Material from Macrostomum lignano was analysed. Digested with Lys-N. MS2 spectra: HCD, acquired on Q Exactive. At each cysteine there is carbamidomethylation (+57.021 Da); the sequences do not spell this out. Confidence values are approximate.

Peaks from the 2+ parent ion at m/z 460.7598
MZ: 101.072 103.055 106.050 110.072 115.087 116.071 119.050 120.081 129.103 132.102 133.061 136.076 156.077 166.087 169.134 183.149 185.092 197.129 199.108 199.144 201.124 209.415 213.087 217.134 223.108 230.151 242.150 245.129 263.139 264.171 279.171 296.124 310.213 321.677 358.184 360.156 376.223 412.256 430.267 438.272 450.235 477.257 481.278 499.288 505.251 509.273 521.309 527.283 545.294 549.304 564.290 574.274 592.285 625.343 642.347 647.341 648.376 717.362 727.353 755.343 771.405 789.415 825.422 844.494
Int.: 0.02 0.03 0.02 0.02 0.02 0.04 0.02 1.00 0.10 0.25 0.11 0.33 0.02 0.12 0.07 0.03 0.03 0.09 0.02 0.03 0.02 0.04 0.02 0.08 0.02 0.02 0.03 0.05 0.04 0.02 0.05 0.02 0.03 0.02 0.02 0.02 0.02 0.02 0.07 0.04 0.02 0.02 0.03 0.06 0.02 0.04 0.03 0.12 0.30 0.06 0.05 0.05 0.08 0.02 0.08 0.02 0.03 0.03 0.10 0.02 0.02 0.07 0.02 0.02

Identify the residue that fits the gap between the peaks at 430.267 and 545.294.
The difference is 115.027, which corresponds to aspartate (D), residue mass 115.027.

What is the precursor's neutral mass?
Take the m/z, subtract 1.00728, multiply what remains by 2, and you get 919.505 Da.

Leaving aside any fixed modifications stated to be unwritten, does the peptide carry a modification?
Negative.

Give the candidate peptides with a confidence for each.
  KTTVDPFL	confident, 99%

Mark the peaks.
imm F at 120.081; y1 at 132.102; int. DP-CO at 185.092; int. TV at 201.124; int. DP at 213.087; int. PF-CO at 217.134; b2 at 230.151; int. PF at 245.129; y2 at 279.171; b6(2+) at 321.677; int. DPF at 360.156; y3 at 376.223; b4-H2O at 412.256; b4 at 430.267; b5-H2O at 527.283; b5 at 545.294; b6 at 642.347; b7-H2O at 771.405; b7 at 789.415